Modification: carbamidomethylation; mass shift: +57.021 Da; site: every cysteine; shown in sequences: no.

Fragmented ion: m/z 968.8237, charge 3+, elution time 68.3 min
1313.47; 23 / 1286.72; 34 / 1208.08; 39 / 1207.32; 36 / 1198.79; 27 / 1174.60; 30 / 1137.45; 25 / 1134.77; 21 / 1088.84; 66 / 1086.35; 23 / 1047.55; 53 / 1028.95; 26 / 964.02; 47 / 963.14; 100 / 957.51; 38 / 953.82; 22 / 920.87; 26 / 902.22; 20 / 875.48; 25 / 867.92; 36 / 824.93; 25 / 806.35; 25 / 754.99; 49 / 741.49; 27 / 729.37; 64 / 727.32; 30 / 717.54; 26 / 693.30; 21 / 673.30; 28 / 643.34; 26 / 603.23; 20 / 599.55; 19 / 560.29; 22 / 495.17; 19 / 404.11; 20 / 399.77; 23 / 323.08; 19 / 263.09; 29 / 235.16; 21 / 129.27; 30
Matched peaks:
mz,ion
495.17,y4
729.37,y6 +PH
1198.79,y10
673.30,y11++ +F
1207.32,y21++
263.09,b2 +[Formyl]-AY
1286.72,b12
1088.84,b20++
1137.45,b21++ +P
129.27,y1-H2O
902.22,b17-H2O++
235.16,a2
963.14,precursor-H2O+++
Proposed sequence: [Formyl]-AYATGPDKDLLLASDFNIKNPHYGQK
Assignment confidence: very weak, 25%
Other contenders: -
Neutral mass: 2903.449 Da

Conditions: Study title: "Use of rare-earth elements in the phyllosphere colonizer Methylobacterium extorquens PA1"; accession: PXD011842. Sample source (organism): Methylorubrum extorquens PA1. Sample details: strain: PA1; material: bacterial cells. Proteolytic enzyme: trypsin. Instrument and fragmentation method: Orbitrap Fusion, HCD. Fragment masses are of low resolution, good to about 0.5 m/z.